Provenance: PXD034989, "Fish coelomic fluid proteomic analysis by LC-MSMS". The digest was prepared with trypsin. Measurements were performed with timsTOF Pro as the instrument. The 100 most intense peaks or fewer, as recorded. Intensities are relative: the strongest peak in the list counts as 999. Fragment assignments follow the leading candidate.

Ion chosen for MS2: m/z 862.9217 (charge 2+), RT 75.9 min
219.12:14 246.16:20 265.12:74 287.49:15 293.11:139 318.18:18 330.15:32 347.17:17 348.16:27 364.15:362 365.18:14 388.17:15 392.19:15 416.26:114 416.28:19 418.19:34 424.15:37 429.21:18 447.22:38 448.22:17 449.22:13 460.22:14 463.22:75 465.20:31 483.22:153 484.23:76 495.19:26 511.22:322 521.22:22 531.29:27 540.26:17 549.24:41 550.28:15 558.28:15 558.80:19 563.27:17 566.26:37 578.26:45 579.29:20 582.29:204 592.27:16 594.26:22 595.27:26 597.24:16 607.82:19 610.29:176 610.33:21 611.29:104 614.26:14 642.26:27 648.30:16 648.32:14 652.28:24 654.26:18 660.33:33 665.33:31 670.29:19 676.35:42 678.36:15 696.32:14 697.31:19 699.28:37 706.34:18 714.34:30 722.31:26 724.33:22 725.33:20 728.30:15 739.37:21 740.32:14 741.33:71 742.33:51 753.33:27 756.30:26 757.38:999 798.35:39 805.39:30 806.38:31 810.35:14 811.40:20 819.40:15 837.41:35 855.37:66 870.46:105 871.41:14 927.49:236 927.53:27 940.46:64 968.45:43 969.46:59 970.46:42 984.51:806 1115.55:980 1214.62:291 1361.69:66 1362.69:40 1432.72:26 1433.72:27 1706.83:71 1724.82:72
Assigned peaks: y4 at 416.26 | y5 at 531.29 | y6 at 660.33 | y7 at 757.38 | y8 at 870.46 | y9 at 927.49 | y10 at 984.51 | y11 at 1115.55 | y11 2+ at 558.28 | y12 at 1214.62 | y13 at 1361.69 | y14 at 1432.72 | b2 at 293.11 | b3 at 364.15 | b4 at 511.22 | b5 at 610.29 | b6 at 741.33 | b7 at 798.35 | b8 at 855.37 | b9 at 968.45 | y7-H2O at 739.37 | a2 at 265.12 | a4 at 483.22 | a5 at 582.29 | a9 at 940.46 | int AFV at 318.18 | int EAF-H2O at 330.15 | int EAF at 348.16 | int EAFV at 447.22 | int AFVM at 449.22 | int EAFV 13C at 448.22 | a4 13C at 484.23 | b5 13C at 611.29 | b6 13C at 742.33 | y13 13C at 1362.69 | y14 13C at 1433.72
Peptide call: YEAFVMGGLPEDGLAR
Assignment confidence: near certain
PTMs: none
Precursor mass error: +2.8 ppm
Intensity explained: 78%
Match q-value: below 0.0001
Residues the ladder does not order: Y1-E2, G13-R16